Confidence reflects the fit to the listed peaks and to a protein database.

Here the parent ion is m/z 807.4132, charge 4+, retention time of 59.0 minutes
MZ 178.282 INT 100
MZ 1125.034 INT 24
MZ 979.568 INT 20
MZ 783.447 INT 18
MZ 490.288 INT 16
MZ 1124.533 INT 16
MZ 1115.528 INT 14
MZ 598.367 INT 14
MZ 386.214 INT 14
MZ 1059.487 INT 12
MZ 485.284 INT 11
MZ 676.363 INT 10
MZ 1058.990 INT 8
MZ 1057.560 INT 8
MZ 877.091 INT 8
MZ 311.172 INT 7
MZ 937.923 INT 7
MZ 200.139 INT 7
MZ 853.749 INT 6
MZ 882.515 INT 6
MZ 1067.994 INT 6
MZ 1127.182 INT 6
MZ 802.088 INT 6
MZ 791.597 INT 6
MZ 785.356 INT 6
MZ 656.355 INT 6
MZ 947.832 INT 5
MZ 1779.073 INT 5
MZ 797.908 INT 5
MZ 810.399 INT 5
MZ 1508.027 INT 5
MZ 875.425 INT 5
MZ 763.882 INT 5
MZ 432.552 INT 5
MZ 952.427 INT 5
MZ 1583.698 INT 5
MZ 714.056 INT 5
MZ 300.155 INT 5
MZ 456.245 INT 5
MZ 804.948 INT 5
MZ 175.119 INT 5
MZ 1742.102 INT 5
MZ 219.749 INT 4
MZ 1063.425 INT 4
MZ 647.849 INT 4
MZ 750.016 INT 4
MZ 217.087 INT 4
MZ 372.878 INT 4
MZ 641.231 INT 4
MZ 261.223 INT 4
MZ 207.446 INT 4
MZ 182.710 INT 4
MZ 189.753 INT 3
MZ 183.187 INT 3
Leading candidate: EQEPEIAEHDTNKEEILEIPVNAIVPNR
Conf.: fairly confident
Calculated monoisotopic mass: 3225.6154 Da | Precursor error: +2.6 ppm | Cleavages seen: 8 of 27 | Source protein: Nucleoid occlusion protein (noc, P37524) | Residues: 15-42 | Observed mass: 3225.624 Da | Order not shown by the fragments: E1-E18, N22-A23, P26-N27
Labelled peaks: 1125.034 is b19^2 isotope; 979.568 is y9; 783.447 is y7; 490.288 is y9^2; 1124.533 is b19^2; 1115.528 is b19-18^2; 598.367 is y5; 386.214 is y3; 1059.487 is b18-17^2; 485.284 is y4; 1058.990 is b18-18^2; 877.091 is b23^3; 311.172 is int. PVN; 937.923 is b16-18^2; 882.515 is y8; 1067.994 is b18^2; 175.119 is y1

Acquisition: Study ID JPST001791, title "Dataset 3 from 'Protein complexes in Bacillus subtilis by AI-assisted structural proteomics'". The sample comes from Bacillus subtilis subsp. subtilis str. 168. Experimental condition: strain: 168; material: cells, soluble proteome; treatment: in-cell crosslinking with DSSO; extract: crosslinked peptides enriched by cation exchange and size exclusion chromatography. The peptides come from proteins digested with trypsin. The data come from Orbitrap Fusion Lumos.